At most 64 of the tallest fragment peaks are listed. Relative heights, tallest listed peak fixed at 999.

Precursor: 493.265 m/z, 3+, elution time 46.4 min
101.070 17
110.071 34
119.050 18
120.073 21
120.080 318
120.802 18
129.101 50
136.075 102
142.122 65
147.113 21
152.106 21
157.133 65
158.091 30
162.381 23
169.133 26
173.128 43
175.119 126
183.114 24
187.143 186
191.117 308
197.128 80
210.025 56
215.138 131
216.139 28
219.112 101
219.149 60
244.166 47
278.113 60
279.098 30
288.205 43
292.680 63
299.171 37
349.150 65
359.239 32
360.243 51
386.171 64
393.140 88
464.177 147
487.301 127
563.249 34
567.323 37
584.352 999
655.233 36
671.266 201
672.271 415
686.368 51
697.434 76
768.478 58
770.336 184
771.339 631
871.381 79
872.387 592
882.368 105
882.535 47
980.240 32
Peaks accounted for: 175.12 -> y1, 487.30 -> y4, 584.35 -> y5, 292.68 -> y5^2, 697.43 -> y6, 768.48 -> y7, 219.11 -> b2, 158.09 -> y1-17, 567.32 -> y5-17, 191.12 -> a2, 299.17 -> int(NAI), 349.15 -> int(YNA), 393.14 -> int(DYN), 464.18 -> int(DYNA), 120.08 -> Imm-F, 136.08 -> Imm-Y
Match: AFVDYNAIPPSKR
Posterior probability: 99%
Also possible: none found
Monoisotopic mass: 1476.7725 Da
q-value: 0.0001
Protein match: Peptidase M16, alpha subunit, putative (TGME49_202680, S8GED8)
Species: Toxoplasma gondii
Stretches of unproven order: A1-F2, V3-N6, P10-K12

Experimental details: The specimen is from Toxoplasma gondii ME49. The sample: strain: ME49; extract: in-gel tryptic digest. Digestion: trypsin. Data acquired on Orbitrap Eclipse.